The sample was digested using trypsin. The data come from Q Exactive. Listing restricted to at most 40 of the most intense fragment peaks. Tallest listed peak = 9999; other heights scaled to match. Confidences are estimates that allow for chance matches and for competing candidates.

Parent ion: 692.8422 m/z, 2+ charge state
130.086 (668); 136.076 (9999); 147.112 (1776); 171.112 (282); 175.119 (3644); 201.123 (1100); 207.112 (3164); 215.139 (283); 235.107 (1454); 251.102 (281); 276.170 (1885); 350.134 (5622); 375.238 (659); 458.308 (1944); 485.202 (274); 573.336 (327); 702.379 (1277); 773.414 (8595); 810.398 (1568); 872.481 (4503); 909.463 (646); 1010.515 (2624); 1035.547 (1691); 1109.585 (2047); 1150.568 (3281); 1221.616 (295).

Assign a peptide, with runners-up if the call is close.
YADYVAEDVAIR
Match confidence: firm, 99%

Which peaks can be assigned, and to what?
175.119 (y1) | 458.308 (y4) | 573.336 (y5) | 702.379 (y6) | 773.414 (y7) | 872.481 (y8) | 1035.547 (y9) | 1150.568 (y10) | 1221.616 (y11) | 235.107 (b2) | 350.134 (b3) | 207.112 (a2) | 171.112 (VA internal) | 136.076 (Imm-Y)